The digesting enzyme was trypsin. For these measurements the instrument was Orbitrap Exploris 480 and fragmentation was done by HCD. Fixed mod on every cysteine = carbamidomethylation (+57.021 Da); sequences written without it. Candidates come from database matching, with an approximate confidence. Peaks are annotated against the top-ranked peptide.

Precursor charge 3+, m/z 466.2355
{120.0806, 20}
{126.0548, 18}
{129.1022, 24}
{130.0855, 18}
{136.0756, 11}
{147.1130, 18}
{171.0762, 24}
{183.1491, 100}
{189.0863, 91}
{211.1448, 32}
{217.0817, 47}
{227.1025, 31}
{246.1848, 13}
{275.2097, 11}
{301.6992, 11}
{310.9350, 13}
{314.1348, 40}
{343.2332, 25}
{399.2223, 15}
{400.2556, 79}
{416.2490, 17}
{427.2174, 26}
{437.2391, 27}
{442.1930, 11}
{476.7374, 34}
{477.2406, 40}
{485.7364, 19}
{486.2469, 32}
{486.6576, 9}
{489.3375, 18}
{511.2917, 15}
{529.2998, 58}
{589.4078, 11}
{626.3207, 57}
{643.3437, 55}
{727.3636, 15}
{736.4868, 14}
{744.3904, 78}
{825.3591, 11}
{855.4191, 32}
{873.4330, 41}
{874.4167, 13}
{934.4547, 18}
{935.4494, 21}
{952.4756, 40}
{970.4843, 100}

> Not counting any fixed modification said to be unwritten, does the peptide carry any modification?
Modifications to report: none.

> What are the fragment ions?
970.4843 is y9 | 183.1491 is int PI-CO | 189.0863 is a2 | 400.2556 is y4 | 744.3904 is y7 | 529.2998 is y5 | 626.3207 is y6-NH3 | 643.3437 is y6 | 217.0817 is b2 | 873.4330 is y8 | 477.2406 is y9-H2O(2+)+i | 952.4756 is y9-H2O | 314.1348 is b3 | 476.7374 is y9-H2O(2+) | 211.1448 is int PI | 855.4191 is y8-H2O | 227.1025 is int EP | 437.2391 is int EPIP | 427.2174 is b4 | 343.2332 is y3 | 129.1022 is y1-H2O | 130.0855 is y1-NH3 | 147.1130 is y1 | 511.2917 is y5-H2O | 727.3636 is y7-NH3 | 399.2223 is a4 | 246.1848 is y2 | 442.1930 is int PETN

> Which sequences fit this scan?
SEPIPETNEGPVK (99%)

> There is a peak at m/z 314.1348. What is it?
The signal at m/z 314.1348 is annotated b3: the first 3 residues (SEP), charge 1+.

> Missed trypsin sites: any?
None were missed.